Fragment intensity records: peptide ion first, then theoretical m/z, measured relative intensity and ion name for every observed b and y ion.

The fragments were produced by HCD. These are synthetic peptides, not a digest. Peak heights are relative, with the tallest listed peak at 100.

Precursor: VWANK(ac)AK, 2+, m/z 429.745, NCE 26
147.113 / 3 y1; 218.150 / 2 y2; 286.155 / 18 b2; 357.192 / 2 b3; 380.211 / 9 y6++; 388.255 / 4 y3
502.298 / 11 y4; 573.336 / 100 y5; 759.415 / 31 y6

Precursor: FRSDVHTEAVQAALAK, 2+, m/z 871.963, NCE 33
147.113 / 12 y1; 218.150 / 19 y2; 304.177 / 3 b2; 331.234 / 17 y3; 402.271 / 10 y4; 473.308 / 11 y5
486.730 / 9 b8++; 506.236 / 18 b4; 522.249 / 35 b9++; 571.783 / 23 b10++; 601.367 / 7 y6; 605.304 / 6 b5
635.812 / 55 b11++; 671.331 / 100 b12++; 700.435 / 3 y7; 706.849 / 95 b13++; 742.363 / 9 b6; 763.392 / 25 b14++
771.472 / 3 y8; 798.910 / 18 b15++; 843.411 / 3 b7; 900.515 / 2 y9; 972.453 / 9 b8; 1001.563 / 4 y10
1043.490 / 9 b9; 1138.621 / 3 y11; 1142.559 / 15 b10; 1237.690 / 4 y12; 1270.617 / 9 b11; 1341.655 / 7 b12
1412.692 / 12 b13; 1525.776 / 8 b14; 1596.813 / 5 b15

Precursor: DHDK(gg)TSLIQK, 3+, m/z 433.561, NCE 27
147.113 / 30 y1; 194.631 / 2 y3++; 251.173 / 5 y4++; 253.093 / 44 b2; 275.171 / 38 y2; 294.689 / 5 y5++
305.633 / 12 b4++; 345.213 / 2 y6++; 356.156 / 11 b5++; 368.120 / 22 b3; 388.255 / 87 y3; 399.672 / 4 b6++
456.215 / 6 b7++; 466.282 / 4 y7++; 501.340 / 65 y4; 512.757 / 1 b8++; 523.796 / 3 y8++; 576.786 / 1 b9++
588.372 / 100 y5; 610.258 / 9 b4; 689.419 / 30 y6; 711.306 / 6 b5; 798.338 / 6 b6; 911.422 / 14 b7
1024.506 / 2 b8

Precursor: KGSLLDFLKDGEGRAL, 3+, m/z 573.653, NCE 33
132.102 / 21 y1; 186.124 / 4 b2; 203.139 / 3 y2; 273.156 / 3 b3; 386.240 / 4 b4; 416.262 / 25 y4
423.227 / 46 y8++; 479.769 / 10 y9++; 499.324 / 6 b5; 545.304 / 12 y5; 553.304 / 29 y10++; 559.316 / 13 b10++
587.827 / 1 b11++; 602.326 / 68 y6; 610.817 / 12 y11++; 614.351 / 29 b6; 667.359 / 16 y12++; 717.353 / 100 y7
723.901 / 9 y13++; 761.419 / 22 b7; 767.417 / 16 y14++; 795.928 / 66 y15++; 845.448 / 37 y8; 874.503 / 21 b8
958.532 / 9 y9; 1105.600 / 4 y10; 1220.627 / 4 y11

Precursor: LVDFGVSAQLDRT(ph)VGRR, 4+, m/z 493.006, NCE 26
130.085 / 4 y3+++; 175.119 / 9 y1; 194.624 / 4 y3++; 213.160 / 38 b2; 244.159 / 7 y4++; 328.187 / 13 b3
412.716 / 4 y6++; 446.893 / 4 y11+++; 470.230 / 7 y7++; 475.255 / 12 b4; 498.923 / 16 y13+++; 526.772 / 6 y8++
547.946 / 28 y14+++; 586.288 / 44 y15+++; 590.801 / 10 y9++; 619.311 / 11 y16+++; 626.320 / 21 y10++; 669.836 / 96 y11++
719.370 / 21 y12++; 747.880 / 100 y13++; 789.414 / 6 b8; 821.415 / 13 y14++; 878.928 / 13 y15++

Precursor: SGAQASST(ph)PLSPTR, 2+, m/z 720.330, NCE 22
145.061 / 3 b2; 175.119 / 6 y1; 216.098 / 17 b3; 344.156 / 45 b4; 373.219 / 78 y3; 415.194 / 55 b5
460.251 / 61 y4; 502.226 / 25 b6; 548.755 / 2 y10++; 573.336 / 3 y5; 589.258 / 8 b7; 612.785 / 32 y11++
648.303 / 18 y12++; 670.388 / 69 y6; 676.814 / 3 y13++; 770.272 / 7 b8; 851.402 / 18 y7; 938.434 / 49 y8
980.408 / 24 b10; 1025.466 / 100 y9; 1067.441 / 15 b11; 1096.503 / 76 y10; 1265.541 / 2 b13

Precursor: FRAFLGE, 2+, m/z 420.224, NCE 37
148.060 / 100 y1; 205.082 / 51 y2; 304.177 / 36 b2; 375.214 / 39 b3; 522.282 / 80 b4; 635.366 / 13 b5
692.388 / 16 b6

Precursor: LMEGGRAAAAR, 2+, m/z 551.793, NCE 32
175.119 / 57 y1; 245.132 / 29 b2; 365.209 / 100 y8++; 459.267 / 29 y5; 495.251 / 14 y10++; 928.467 / 43 b10

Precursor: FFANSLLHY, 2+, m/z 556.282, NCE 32
182.081 / 12 y1; 295.144 / 46 b2; 319.140 / 100 y2; 366.181 / 6 b3; 432.224 / 26 y3; 545.308 / 7 y4
632.340 / 17 y5; 746.383 / 27 y6; 817.420 / 92 y7; 964.489 / 21 y8

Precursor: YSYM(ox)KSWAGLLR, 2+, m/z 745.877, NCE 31
175.119 / 53 y1; 251.103 / 21 b2; 288.203 / 11 y2; 358.216 / 14 y6++; 414.166 / 18 b3; 458.309 / 17 y4
465.780 / 11 y8++; 529.346 / 41 y5; 539.297 / 11 y9++; 561.201 / 10 b4; 620.829 / 46 y10++; 664.345 / 22 y11++
689.296 / 15 b5; 715.425 / 44 y6; 802.457 / 100 y7; 930.552 / 70 y8; 1077.587 / 14 y9; 1240.651 / 12 y10

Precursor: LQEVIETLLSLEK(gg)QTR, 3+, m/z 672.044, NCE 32
175.119 / 11 y1; 242.150 / 50 b2; 276.167 / 11 y2; 371.193 / 19 b3; 404.225 / 13 y3; 444.749 / 5 y6++
470.261 / 10 b4; 488.265 / 5 y7++; 544.807 / 5 y8++; 583.345 / 3 b5; 646.363 / 25 y4; 651.872 / 7 y10++
712.388 / 4 b6; 716.394 / 9 y11++; 775.406 / 52 y5; 813.435 / 7 b7; 886.991 / 4 y14++; 888.490 / 36 y6
926.519 / 4 b8; 975.522 / 100 y7; 1088.606 / 45 y8; 1201.690 / 16 y9; 1302.738 / 15 y10; 1431.780 / 9 y11

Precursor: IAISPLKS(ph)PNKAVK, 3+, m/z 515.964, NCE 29
147.113 / 17 y1; 185.128 / 66 b2; 246.181 / 8 y2; 298.213 / 7 b3; 317.218 / 7 y3; 328.708 / 2 y6++
385.245 / 4 b4; 445.313 / 3 y4; 476.255 / 6 y8++; 581.323 / 100 y10++; 615.336 / 2 b11++; 624.839 / 82 y11++
650.855 / 2 b12++; 656.409 / 16 y6; 681.381 / 77 y12++; 716.900 / 78 y13++; 823.407 / 8 y7; 951.502 / 4 y8
1064.586 / 2 y9; 1161.639 / 3 y10